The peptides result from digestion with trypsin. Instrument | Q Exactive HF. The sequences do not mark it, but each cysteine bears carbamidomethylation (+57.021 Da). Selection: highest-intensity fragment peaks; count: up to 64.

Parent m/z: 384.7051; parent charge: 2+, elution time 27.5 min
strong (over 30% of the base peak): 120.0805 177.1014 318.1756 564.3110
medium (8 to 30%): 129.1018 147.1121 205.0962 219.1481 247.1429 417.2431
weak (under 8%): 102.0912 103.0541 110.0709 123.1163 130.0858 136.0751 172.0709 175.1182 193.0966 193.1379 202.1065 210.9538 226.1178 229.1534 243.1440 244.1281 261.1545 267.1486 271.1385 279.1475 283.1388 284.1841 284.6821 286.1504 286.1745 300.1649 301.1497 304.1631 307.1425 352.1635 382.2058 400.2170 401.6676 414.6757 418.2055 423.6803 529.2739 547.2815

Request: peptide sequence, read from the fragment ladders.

The 2+ precursor ion, m/z 384.7051, has neutral mass 767.396 Da.

For the y series, read from the C-terminus and start from water plus a proton (19.018):
y1 147.1121: +128.0943 = K
y2 261.1545: +114.0424 = N
y3 318.1756: +57.0211 = G
y4 417.2431: +99.0675 = V
y5 564.3110: +147.0679 = F
Step from the last y ion to MH+: 204.09 = possibly F + G

b series, read from the N-terminus, beginning at a proton (1.007):
b2 205.0962: +204.0889 = possibly F + G
b3 352.1635: +147.0673 = F

Putting the steps together: <204.0889>FVGNK. This is not a full sequence.

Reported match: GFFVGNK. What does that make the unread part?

GF accounts for the 204.0889 gap (calc. 204.090).
Peptide mass: 767.397 Da (calculated).

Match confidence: 0.99
Identified fragments: imm(F) 120.0805 | y1-H2O 129.1018 | y1-NH3 130.0858 | y1 147.1121 | internal-GN 172.0709 | a2 177.1014 | b2 205.0962 | internal-FV-CO 219.1481 | y2-H2O 243.1440 | y2-NH3 244.1281 | internal-FV 247.1429 | y2 261.1545 | internal-VGN 271.1385 | y3-H2O 300.1649 | y3-NH3 301.1497 | internal-FVG 304.1631 | y3 318.1756 | b3 352.1635 | y4-NH3 400.2170 | y4 417.2431 | internal-FVGN 418.2055 | y5-NH3 547.2815 | y5 564.3110